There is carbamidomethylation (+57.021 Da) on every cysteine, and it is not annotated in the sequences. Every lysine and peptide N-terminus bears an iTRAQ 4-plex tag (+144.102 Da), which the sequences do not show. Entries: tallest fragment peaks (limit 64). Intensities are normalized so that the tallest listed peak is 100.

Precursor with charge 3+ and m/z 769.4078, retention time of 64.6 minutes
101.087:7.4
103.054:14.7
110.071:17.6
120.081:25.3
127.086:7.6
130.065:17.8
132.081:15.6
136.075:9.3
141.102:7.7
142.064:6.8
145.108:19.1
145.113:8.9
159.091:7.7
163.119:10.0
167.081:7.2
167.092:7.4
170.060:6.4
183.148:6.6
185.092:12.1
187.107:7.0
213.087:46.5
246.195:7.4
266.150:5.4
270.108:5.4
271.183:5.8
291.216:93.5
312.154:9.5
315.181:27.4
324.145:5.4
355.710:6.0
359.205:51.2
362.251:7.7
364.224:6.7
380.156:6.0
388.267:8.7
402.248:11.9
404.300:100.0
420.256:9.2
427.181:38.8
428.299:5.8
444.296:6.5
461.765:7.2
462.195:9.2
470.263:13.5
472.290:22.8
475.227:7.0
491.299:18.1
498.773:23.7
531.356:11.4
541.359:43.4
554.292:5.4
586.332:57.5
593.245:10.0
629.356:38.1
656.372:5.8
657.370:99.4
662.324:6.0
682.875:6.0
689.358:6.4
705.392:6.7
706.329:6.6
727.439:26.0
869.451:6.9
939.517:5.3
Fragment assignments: [(291.216, "y1 +K"), (404.300, "y2 +L"), (541.359, "y3 +H"), (271.183, "y3^2"), (727.439, "y4 +W"), (364.224, "y4^2"), (939.517, "y6 +PD"), (470.263, "y6^2"), (498.773, "y7^2 +G"), (359.205, "b2 +VD"), (472.290, "b3 +I"), (586.332, "b4 +N"), (657.370, "b5 +A"), (869.451, "b7 +PD"), (355.710, "y4-NH3^2"), (554.292, "y8-NH3^2"), (444.296, "a3"), (185.092, "internal PD-CO"), (213.087, "internal PD"), (270.108, "internal GPD"), (312.154, "internal PDV"), (324.145, "internal WH"), (427.181, "internal PDVD"), (110.071, "immonium H"), (159.091, "immonium W"), (145.108, "whole tag")]
First choice: VDINAPDVDVQGPDWHLK - 99%
Molecular formula: C98[13C]6H160N26[15N]2O31; Bonds covered: 11 of 17; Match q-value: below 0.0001; Species: Homo sapiens; Measured neutral mass: 2305.202 Da; Residues whose order the peaks leave open: V1-D2, P6-D7, V8-Q11, P13-D14

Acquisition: Source species: Homo sapiens. The sample: material: brain vessel tissue; groups in itraq mix: control and three intracranial aneurysm subgroups (pooled). For digestion, trypsin was used. The measurements used LTQ Orbitrap as the mass spectrometer and HCD for fragmentation.